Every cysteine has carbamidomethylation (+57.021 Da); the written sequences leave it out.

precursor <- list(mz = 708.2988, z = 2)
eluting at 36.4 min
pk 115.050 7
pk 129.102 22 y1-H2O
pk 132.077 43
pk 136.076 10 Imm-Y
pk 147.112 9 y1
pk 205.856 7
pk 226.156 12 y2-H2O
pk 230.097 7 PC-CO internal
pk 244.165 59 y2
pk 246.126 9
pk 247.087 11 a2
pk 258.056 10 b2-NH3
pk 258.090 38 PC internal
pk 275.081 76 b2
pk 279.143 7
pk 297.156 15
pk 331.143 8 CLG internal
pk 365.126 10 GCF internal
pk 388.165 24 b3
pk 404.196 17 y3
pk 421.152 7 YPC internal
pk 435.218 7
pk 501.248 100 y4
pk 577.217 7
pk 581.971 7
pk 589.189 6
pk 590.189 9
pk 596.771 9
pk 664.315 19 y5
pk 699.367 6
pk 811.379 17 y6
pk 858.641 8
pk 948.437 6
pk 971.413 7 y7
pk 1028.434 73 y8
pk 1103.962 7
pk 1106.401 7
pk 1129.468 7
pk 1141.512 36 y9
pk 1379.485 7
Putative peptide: NCLGCFYPCPK
Confidence in the match: 99%
Also possible: none found
Calculated mass: 1414.5832 Da | Explained intensity: 76% | Bonds covered: 9 of 10 | Order not shown by the fragments: N1-C2

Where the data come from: Experimental condition: run type: standard. MS2 fragmentation method: HCD. The peptides are synthetic standards.